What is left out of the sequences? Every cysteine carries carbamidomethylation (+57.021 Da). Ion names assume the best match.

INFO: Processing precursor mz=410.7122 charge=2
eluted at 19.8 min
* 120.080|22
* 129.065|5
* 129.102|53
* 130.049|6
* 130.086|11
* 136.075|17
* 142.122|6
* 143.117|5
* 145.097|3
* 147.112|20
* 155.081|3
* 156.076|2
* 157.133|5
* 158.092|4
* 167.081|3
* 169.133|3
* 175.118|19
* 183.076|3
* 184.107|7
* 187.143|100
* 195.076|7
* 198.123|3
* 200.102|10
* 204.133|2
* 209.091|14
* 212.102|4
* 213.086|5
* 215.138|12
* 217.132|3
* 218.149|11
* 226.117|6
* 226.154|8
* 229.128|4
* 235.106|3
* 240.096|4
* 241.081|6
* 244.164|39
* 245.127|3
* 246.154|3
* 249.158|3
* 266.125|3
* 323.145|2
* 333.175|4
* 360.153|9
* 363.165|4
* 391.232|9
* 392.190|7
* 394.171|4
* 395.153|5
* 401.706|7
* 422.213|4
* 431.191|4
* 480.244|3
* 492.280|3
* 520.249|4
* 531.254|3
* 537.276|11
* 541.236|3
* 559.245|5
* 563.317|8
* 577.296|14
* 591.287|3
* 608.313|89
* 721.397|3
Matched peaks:
y1 147.11
y2 244.16
y3 391.23
y4 492.28
y5 563.32
y1-H2O 129.10
y1-NH3 130.09
y2-H2O 226.15
b2-H2O 240.10
b2-NH3 241.08
b5-H2O 559.25
p-H2O(2+) 401.71
Imm-F 120.08
Assignment: QEATFPK [secure, 99%]
PTMs: none
Error: -3.4 ppm
Matched intensity: 30%
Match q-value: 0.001
Protein's organism: Mus musculus
Measured neutral mass: 819.410 Da
Order taken from the database: Q1-E2

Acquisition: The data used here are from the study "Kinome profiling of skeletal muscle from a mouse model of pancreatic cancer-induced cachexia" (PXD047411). The sample originates from Mus musculus. Experimental condition: strain: C57BL/6J; material: quadriceps muscle; extract: multiplexed kinase inhibitor bead enrichment. enzyme=trypsin. The measurements used Q Exactive HF as the mass spectrometer and HCD for fragmentation.